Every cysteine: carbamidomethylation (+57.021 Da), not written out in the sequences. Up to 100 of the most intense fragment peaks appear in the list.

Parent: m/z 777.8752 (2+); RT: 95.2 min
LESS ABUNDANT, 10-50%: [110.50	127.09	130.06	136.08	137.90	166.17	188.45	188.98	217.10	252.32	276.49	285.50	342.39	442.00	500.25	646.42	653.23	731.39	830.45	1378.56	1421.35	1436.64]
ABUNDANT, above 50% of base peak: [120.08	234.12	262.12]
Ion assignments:
234.12  a2
120.08  imm F
262.12  b2
136.08  imm Y
731.39  y6
830.45  y7
Best candidate: NFGENYVNELVEK
Match confidence: 90%
PTMs: none | Precursor mass error: -0.2 ppm | Matched intensity: 40% | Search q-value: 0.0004 | Protein's organism: Sparus aurata | Precursor neutral mass: 1553.736 Da | Order taken from the database: N1-F2, G3-Y6, N8-K13

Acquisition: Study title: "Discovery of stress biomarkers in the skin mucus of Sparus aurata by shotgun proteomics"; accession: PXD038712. The biological source of the sample is Sparus aurata. Experimental condition: material: skin mucus; treatment: hypoxia. Proteins were digested with trypsin. Instrument for these spectra: Q Exactive.